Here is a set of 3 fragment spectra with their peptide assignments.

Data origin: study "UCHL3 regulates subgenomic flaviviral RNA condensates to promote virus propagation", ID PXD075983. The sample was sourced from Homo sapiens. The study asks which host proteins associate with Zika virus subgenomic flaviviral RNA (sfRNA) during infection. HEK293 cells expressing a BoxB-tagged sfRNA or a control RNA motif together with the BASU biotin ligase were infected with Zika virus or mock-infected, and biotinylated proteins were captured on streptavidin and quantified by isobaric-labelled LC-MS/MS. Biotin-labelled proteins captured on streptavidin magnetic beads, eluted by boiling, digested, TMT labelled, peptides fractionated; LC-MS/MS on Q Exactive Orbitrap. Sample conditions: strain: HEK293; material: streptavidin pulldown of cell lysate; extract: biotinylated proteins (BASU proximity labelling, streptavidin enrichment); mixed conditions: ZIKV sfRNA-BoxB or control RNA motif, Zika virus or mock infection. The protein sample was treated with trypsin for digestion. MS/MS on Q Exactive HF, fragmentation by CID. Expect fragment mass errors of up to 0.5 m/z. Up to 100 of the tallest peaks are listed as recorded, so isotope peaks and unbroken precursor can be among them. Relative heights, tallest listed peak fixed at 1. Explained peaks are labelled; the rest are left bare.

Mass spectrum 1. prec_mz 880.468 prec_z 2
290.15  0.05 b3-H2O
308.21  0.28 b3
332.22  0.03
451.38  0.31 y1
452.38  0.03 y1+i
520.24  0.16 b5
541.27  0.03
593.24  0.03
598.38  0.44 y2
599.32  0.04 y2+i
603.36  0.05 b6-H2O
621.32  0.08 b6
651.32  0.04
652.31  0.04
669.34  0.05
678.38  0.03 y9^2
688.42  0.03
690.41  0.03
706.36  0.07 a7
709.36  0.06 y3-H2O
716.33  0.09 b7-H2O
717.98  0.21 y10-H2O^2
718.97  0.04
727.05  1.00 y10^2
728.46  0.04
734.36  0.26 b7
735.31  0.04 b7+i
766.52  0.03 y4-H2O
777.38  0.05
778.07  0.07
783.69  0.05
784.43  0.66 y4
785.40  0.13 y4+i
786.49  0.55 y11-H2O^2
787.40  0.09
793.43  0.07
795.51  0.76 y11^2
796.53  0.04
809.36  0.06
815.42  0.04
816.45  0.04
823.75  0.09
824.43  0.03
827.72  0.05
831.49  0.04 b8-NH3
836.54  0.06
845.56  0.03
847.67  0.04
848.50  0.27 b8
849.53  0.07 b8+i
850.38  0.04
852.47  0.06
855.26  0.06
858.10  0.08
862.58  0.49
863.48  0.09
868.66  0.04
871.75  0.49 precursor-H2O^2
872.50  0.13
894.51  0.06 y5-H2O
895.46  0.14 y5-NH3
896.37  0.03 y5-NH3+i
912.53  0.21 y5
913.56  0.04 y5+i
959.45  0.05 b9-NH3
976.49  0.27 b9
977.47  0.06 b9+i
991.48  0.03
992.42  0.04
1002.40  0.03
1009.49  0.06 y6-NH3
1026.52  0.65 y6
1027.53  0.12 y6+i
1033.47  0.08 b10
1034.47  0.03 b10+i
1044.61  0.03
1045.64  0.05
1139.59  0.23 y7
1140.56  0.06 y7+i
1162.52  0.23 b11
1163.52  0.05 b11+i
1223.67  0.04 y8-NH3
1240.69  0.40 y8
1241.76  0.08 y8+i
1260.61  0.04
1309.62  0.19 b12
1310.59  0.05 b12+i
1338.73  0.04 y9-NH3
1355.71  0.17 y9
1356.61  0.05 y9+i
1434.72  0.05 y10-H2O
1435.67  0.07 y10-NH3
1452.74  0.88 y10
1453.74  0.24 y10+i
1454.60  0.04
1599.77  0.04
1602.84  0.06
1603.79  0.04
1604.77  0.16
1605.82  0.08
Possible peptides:
1. LGHPDTLNQGEFK[+304.2071] | 0.99
PTMs: a TMTpro tag on K13
Species: Homo sapiens
Order not shown by the fragments: L1-G2

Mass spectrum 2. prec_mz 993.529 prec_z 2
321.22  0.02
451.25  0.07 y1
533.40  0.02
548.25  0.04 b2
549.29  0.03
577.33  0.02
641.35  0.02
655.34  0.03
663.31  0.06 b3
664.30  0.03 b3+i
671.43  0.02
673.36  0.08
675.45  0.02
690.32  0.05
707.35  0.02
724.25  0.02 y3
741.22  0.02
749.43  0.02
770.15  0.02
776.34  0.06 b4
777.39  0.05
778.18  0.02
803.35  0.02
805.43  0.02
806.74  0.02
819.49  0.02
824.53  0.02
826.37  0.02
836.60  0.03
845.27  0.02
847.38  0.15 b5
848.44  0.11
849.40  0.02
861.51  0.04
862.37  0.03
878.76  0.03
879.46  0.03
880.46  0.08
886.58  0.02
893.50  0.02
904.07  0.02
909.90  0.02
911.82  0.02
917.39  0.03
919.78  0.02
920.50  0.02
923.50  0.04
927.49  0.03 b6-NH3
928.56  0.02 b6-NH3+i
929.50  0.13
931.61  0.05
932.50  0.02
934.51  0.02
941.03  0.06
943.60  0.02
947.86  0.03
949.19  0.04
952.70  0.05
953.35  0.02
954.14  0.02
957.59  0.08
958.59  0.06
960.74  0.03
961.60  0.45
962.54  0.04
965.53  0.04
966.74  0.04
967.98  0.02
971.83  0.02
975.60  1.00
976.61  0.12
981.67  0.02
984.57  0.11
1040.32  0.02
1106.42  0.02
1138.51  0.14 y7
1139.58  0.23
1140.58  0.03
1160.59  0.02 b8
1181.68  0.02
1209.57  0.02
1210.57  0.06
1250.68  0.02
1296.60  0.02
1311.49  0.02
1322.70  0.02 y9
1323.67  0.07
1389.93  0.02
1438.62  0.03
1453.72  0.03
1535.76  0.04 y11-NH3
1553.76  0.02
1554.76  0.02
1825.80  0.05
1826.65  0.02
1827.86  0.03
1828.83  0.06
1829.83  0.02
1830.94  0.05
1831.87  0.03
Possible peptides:
1. [+304.2071]-QDDLAPSETC[+57.0215]LK[+304.2071] with an M+1 precursor | 0.90
PTMs: a TMTpro tag on the N-terminus, carbamidomethylation on C10 and a TMTpro tag on K12
Species: Homo sapiens
Order not shown by the fragments: Q1-D2, P6-E8, C10-L11

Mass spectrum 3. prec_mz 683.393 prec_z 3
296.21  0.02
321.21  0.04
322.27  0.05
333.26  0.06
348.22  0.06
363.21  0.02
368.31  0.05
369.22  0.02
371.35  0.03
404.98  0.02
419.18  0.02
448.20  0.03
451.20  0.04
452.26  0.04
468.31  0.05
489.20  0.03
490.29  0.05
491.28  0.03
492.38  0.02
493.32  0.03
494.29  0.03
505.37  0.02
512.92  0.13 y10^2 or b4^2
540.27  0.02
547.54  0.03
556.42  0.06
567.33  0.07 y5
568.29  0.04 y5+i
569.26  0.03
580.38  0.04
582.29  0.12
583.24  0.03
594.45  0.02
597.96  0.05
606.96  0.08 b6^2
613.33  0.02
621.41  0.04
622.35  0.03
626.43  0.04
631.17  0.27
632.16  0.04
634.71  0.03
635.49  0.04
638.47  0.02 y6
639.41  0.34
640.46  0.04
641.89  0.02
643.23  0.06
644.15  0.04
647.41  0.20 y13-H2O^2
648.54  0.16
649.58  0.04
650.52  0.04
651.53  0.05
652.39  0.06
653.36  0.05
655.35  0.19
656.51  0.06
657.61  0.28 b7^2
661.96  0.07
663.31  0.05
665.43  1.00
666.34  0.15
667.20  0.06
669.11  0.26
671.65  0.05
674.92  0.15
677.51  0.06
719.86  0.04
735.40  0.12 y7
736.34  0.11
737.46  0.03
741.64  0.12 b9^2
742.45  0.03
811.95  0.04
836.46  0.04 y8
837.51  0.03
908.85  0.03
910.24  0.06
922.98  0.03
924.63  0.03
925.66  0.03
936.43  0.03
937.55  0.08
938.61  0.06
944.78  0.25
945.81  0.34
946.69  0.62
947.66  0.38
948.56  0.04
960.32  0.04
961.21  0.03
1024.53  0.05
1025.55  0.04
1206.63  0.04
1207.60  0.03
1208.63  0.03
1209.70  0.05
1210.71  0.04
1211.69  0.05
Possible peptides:
1. [+304.2071]-K[+304.2071]ASESTTPAPPTPR | 0.99
PTMs: a TMTpro tag on the N-terminus and a TMTpro tag on K1
Species: Homo sapiens
Order not shown by the fragments: K1-T6, P10-R14